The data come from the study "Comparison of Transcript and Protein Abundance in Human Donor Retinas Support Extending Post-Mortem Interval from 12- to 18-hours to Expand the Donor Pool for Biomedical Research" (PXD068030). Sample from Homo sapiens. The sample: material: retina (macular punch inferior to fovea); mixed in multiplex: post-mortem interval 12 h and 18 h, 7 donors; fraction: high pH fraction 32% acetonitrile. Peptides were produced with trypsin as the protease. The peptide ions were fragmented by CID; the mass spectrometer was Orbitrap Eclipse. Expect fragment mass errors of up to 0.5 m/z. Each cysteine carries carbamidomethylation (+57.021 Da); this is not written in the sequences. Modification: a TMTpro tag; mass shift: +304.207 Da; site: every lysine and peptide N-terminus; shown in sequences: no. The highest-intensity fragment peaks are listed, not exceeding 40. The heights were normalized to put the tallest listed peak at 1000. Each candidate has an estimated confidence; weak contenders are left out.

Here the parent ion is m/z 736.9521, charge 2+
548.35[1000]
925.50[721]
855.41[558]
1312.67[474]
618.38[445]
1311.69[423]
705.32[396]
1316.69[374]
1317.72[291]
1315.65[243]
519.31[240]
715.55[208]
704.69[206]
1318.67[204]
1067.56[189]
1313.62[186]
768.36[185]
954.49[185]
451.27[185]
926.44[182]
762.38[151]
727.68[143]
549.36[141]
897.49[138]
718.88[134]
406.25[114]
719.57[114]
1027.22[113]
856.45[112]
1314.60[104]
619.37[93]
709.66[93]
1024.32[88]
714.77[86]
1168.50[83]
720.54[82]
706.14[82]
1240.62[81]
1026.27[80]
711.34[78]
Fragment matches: 548.35 [y2], 925.50 [b6], 855.41 [y5], 618.38 [b3], 519.31 [b2], 954.49 [y6], 451.27 [y1], 926.44 [b6 13C], 549.36 [y2 13C], 897.49 [a6], 856.45 [y5 13C], 619.37 [b3 13C]
Candidates, best first: {"LTVYSGPK": "80%", "TLVYSGPK": "5%"}
Precursor neutral mass: 1471.890 Da